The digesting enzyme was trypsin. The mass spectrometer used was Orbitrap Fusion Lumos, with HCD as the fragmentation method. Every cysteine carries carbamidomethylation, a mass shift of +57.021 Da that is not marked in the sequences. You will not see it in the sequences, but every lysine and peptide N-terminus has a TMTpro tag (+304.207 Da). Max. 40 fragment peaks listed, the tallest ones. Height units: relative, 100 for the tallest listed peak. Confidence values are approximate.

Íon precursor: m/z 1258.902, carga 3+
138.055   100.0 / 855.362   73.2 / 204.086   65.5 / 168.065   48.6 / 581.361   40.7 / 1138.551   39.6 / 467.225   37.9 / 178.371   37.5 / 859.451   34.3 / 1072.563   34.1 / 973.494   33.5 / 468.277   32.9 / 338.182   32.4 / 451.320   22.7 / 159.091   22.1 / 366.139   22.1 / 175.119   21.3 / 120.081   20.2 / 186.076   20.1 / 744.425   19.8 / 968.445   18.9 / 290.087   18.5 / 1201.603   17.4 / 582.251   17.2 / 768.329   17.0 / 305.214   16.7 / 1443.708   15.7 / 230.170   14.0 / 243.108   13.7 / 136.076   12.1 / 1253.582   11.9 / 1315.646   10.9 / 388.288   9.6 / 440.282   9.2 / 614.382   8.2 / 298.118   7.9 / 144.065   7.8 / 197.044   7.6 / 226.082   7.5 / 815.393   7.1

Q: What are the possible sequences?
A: YIYDNVENQWQEFDMNQDGLISWDEYR
Reliability: 0.99

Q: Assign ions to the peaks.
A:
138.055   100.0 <unassigned> / 855.362   73.2 <y6> / 204.086   65.5 <unassigned> / 168.065   48.6 <unassigned> / 581.361   40.7 <b2> / 1138.551   39.6 <y9> / 467.225   37.9 <y3> / 178.371   37.5 <unassigned> / 859.451   34.3 <b4> / 1072.563   34.1 <b6> / 973.494   33.5 <b5> / 468.277   32.9 <b1> / 338.182   32.4 <y2> / 451.320   22.7 <unassigned> / 159.091   22.1 <immonium W> / 366.139   22.1 <unassigned> / 175.119   21.3 <y1> / 120.081   20.2 <immonium F> / 186.076   20.1 <unassigned> / 744.425   19.8 <b3> / 968.445   18.9 <y7> / 290.087   18.5 <unassigned> / 1201.603   17.4 <b7> / 582.251   17.2 <y4> / 768.329   17.0 <y5> / 305.214   16.7 <whole tag> / 1443.708   15.7 <b9> / 230.170   14.0 <unassigned> / 243.108   13.7 <int(NQ)> / 136.076   12.1 <immonium Y> / 1253.582   11.9 <y10> / 1315.646   10.9 <b8> / 388.288   9.6 <unassigned> / 440.282   9.2 <a1> / 614.382   8.2 <unassigned> / 298.118   7.9 <unassigned> / 144.065   7.8 <unassigned> / 197.044   7.6 <unassigned> / 226.082   7.5 <unassigned> / 815.393   7.1 <unassigned>

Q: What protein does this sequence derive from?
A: Calumenin (Calu, Q6XLQ8), residues 104 to 130.

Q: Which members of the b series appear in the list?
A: b1, b2, b3, b4, b5, b6, b7, b8 and b9.

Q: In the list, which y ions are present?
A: y1, y2, y3, y4, y5, y6, y7, y9 and y10.

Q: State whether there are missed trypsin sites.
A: Missed sites: 0.